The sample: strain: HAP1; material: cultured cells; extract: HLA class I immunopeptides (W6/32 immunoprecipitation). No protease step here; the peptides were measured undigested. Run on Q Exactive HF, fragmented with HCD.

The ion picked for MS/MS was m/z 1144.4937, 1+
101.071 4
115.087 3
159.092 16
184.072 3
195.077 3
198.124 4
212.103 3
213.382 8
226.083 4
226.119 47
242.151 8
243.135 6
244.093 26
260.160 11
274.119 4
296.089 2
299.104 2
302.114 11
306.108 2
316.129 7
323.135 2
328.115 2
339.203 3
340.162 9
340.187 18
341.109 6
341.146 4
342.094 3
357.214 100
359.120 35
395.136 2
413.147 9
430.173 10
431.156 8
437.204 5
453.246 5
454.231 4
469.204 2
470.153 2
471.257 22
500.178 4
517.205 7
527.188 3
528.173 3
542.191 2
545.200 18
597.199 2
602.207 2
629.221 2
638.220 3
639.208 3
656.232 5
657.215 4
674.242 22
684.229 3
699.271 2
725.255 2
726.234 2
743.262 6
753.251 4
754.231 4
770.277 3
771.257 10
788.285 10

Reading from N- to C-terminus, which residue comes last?
Leucine or isoleucine, L/I.

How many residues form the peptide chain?
9 residues.

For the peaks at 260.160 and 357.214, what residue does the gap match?
The interval measures 97.054 and matches proline (P), residue mass 97.053.

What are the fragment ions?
{"y3": 357.21, "PQ internal": 226.12, "b3": 359.12, "b2": 244.09, "b5": 674.24, "y4": 471.26, "b4": 545.20, "W immonium": 159.09, "DW internal": 302.11, "y2": 260.16, "b6": 788.29, "WEN internal": 430.17, "b6-17": 771.26, "EDW-18 internal": 413.15, "NPQ internal": 340.16, "y2-18": 242.15, "EDW internal": 431.16, "WE internal": 316.13, "a4": 517.21, "b5-18": 656.23, "y4-18": 453.25, "b5-17": 657.22, "ENP internal": 341.15, "DW-28 internal": 274.12, "y4-17": 454.23, "Q immonium": 101.07, "PQ-28 internal": 198.12, "b4-18": 527.19, "b4-17": 528.17, "NP internal": 212.10, "y3-18": 339.20, "b6-18": 770.28, "ENPQ internal": 469.20, "ENP-18 internal": 323.14}

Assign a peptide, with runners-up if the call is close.
NEDWENPQL
Reliability: confident, 99%
Lower-ranked matches: none

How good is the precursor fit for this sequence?
Error in ppm: +2.8 (calculated m/z 1144.4905).

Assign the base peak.
Peak m/z 357.214 -> y3: the last 3 residues (PQL), charge 1+.